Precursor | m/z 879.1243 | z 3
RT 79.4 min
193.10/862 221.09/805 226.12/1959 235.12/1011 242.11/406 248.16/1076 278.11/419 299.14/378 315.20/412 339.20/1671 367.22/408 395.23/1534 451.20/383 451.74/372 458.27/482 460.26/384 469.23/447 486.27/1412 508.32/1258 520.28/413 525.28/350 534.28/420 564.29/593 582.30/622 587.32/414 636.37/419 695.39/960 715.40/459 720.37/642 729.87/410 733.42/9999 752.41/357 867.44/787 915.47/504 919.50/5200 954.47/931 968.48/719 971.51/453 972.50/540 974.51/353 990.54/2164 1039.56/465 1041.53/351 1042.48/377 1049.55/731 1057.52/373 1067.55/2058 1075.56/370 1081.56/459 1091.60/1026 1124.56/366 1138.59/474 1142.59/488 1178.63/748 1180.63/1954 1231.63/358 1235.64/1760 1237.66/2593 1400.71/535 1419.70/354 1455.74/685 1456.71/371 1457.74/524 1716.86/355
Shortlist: {"VGLTDPHFSLIGYGSTAWPQLFTK": "99%"}
Theoretical neutral mass: 2634.3482 Da
Intensity explained: 80%
Backbone bonds with an ion: 17 of 23
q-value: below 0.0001
From protein: LOW QUALITY PROTEIN: apolipophorins-like (LOC103505251, A0A3Q0IJI9)
Position in protein: 2862-2885
Precursor neutral mass: 2634.351 Da
Order taken from the database: V1-D5, P6-H7, T23-K24
Fragment annotation: 733.42: y6+; 919.50: y7+; 1237.66: b12+; 990.54: y8+; 1067.55: b10+; 226.12: int. PQ; 1180.63: b11+; 1235.64: y11+; 339.20: int. PQL; 395.23: y3+; 508.32: y4+; 248.16: y2+; 1091.60: y9+; 235.12: int. PH; 695.39: int. PHFSLI; 954.47: b9+; 193.10: int. GY-CO; 221.09: int. GY; 867.44: b8+; 1178.63: y10+; 1049.55: b10-H2O+; 1455.74: y13+; 720.37: b7+; 582.30: int. PHFSL; 1400.71: b13+; 1457.74: b14+; 1039.56: a10+; 534.28: b10++; 278.11: int. GYG; 636.37: y5+; 587.32: int. PQLFT; 367.22: y6++; 460.26: y7++; 451.74: y7-NH3++; 1075.56: y19++; 1124.56: y20-NH3++; 1231.63: y22-NH3++; 1716.86: b17+; 525.28: b10-H2O++

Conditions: Taxonomy: Diaphorina citri. The proteins had been digested by trypsin. Acquired on Q Exactive.